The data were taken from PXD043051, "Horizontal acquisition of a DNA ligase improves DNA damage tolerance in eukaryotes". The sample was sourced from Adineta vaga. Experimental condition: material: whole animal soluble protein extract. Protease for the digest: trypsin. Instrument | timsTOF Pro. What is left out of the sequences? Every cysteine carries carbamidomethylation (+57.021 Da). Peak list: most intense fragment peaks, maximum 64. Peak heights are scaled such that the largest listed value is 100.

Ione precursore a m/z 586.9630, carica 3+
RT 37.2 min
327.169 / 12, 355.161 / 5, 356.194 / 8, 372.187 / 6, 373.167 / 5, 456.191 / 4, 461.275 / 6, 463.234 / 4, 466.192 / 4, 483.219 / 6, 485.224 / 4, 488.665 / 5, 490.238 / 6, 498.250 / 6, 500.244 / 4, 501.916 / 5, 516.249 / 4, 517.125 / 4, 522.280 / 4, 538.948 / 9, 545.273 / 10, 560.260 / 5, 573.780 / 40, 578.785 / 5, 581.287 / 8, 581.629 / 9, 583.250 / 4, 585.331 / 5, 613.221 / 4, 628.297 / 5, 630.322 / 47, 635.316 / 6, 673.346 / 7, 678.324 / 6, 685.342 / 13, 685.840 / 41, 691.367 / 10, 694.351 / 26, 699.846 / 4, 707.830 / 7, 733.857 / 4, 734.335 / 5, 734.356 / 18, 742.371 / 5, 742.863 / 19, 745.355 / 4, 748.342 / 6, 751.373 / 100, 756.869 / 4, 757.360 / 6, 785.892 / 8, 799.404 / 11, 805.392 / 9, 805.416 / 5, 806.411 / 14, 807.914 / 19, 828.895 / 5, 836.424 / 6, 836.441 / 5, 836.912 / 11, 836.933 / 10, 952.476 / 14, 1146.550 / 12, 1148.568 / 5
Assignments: 355.161: b4-NH3, 356.194: internal-LNQ, 372.187: b4, 461.275: y4, 483.219: b5-NH3, 500.244: b5, 538.948: y14+++, 545.273: y9++, 573.780: y10++, 581.287: p-NH3+++, 630.322: y11++, 673.346: y6-H2O, 685.342: y12-H2O++, 685.840: y12-NH3++, 691.367: y6, 694.351: y12++, 742.371: y13-H2O++, 742.863: y13-NH3++, 751.373: y13++, 799.404: y14-NH3++, 805.416: y7, 807.914: y14++, 836.424: y15++, 836.933: y15++ iso1, 952.476: y8, 1146.550: y10
Proposed sequence: SGLNQIGHFNTENVTK
Confidence: 0.99
Molecular formula: C75H119N23O26
Calculated mass: 1757.8697 Da
Intensity explained: 66%
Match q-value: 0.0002
Neutral mass: 1757.867 Da